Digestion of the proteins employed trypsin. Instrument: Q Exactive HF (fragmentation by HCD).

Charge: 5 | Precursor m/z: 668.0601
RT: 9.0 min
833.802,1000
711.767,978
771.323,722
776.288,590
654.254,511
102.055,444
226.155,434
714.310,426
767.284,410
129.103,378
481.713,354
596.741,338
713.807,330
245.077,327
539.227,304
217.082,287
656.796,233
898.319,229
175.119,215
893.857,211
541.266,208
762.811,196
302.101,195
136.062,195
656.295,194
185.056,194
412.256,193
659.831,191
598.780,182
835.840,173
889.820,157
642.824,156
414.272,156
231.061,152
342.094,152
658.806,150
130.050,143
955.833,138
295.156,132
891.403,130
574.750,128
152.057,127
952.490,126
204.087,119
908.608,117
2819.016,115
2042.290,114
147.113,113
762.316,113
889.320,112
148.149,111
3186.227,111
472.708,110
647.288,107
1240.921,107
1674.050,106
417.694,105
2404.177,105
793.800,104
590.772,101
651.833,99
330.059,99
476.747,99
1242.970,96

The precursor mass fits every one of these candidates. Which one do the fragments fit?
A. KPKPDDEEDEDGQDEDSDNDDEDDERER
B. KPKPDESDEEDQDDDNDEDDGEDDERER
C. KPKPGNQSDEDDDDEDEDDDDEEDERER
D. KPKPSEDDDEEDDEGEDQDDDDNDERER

C, i.e. KPKPGNQSDEDDDDEDEDDDDEEDERER. b and y ions with a match: 3 for A, 3 for B, 20 for C and 3 for D.

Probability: 0.99
Assigned peaks: y1 = 175.119, y4^2 = 295.156, y7^2 = 481.713, y8^2 = 539.227, y9^2 = 596.741, y10^2 = 654.254, y11^2 = 711.767, y12^2 = 776.288, y13^2 = 833.802, y14^2 = 898.319, y15^2 = 955.833, b2 = 226.155, b9 = 952.490, b9^2 = 476.747, b10^2 = 541.266, b11^2 = 598.780, b12^2 = 656.295, b13^2 = 713.807, b14^2 = 771.323, b15^2 = 835.840, y7-H2O^2 = 472.708, y12-H2O^2 = 767.284, y14-H2O^2 = 889.320, b12-H2O^2 = 647.288, b14-H2O^2 = 762.316, b14-NH3^2 = 762.811, int. DE-CO = 217.082, int. DD = 231.061, int. DE = 245.077, imm E = 102.055, b12^2 iso1 = 656.796, b13^2 iso1 = 714.310, y14-H2O^2 iso1 = 889.820